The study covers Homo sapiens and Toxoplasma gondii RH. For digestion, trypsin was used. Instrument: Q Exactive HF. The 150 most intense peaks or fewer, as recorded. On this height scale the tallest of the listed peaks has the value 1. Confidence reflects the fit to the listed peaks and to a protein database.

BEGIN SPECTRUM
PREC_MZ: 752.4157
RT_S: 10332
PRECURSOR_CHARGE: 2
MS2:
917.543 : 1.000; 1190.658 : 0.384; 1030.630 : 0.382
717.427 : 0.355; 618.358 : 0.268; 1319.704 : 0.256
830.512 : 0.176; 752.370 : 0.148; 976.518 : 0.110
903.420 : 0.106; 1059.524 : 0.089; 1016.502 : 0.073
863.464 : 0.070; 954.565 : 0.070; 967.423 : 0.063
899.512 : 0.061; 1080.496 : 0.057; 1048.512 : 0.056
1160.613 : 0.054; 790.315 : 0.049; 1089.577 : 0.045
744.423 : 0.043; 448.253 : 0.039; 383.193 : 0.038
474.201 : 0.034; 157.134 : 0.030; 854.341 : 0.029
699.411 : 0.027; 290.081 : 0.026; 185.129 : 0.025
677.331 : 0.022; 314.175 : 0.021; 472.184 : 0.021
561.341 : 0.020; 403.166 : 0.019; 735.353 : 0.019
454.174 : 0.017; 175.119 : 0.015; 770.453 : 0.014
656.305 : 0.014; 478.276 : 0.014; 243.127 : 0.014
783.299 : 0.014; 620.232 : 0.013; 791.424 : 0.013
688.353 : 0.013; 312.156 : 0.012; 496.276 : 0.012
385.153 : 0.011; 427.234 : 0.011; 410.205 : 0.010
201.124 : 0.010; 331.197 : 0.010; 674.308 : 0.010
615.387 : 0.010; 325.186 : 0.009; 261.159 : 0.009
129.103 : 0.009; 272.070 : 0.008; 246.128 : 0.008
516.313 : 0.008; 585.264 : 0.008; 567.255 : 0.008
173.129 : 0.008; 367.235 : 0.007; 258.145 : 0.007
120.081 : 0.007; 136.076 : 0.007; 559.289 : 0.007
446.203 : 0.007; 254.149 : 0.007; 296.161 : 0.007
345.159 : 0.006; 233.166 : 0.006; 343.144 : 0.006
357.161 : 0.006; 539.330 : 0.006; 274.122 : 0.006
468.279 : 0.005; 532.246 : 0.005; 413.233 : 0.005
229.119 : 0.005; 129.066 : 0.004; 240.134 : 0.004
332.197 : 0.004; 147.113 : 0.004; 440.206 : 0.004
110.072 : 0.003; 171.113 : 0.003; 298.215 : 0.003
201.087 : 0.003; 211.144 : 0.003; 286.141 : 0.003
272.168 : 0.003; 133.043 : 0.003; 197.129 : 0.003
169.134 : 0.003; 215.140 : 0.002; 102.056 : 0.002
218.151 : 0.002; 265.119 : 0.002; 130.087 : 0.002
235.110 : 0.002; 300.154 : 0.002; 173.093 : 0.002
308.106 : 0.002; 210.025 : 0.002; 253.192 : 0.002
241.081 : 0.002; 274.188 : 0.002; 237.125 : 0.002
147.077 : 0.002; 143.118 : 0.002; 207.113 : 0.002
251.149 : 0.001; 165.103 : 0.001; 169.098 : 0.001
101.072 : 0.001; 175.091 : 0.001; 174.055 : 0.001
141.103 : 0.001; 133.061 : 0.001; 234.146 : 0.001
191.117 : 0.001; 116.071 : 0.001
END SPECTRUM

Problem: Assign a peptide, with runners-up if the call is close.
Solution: AIEC[Carbamidomethyl]ISIVGLSVSR (99%)

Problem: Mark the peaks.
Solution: 175.12: y_1 +R, 448.25: y_4 +SVS, 561.34: y_5 +L, 618.36: y_6 +G, 717.43: y_7 +V, 830.51: y_8 +I, 917.54: y_9 +S, 1030.63: y_10 +I, 1190.66: y_11 +C[Carbamidomethyl], 1319.70: y_12 +E, 185.13: b_2 +AI, 314.18: b_3 +E, 474.20: b_4 +C[Carbamidomethyl], 699.41: y_7-H2O, 296.16: b_3-H2O, 656.31: b_6-H2O, 157.13: a_2, 143.12: int. GL-CO, 171.11: int. GL, 173.13: int. IS-CO, 201.12: int. IS, 240.13: int. GLS-H2O, 246.13: int. C[Carbamidomethyl]I-CO, 258.15: int. GLS, 272.07: int. EC[Carbamidomethyl]-H2O, 274.12: int. C[Carbamidomethyl]I, 290.08: int. EC[Carbamidomethyl], 385.15: int. IEC[Carbamidomethyl]-H2O, 403.17: int. IEC[Carbamidomethyl], 102.06: imm. E, 133.04: imm. C(cam)
Another precursor seems to contribute: DQPVQEVDEEEPIEVIVER, 3+, precursor 751.37. Ions: 516.31: y_4, 615.39: y_5, 744.42: y_6, 954.57: y_8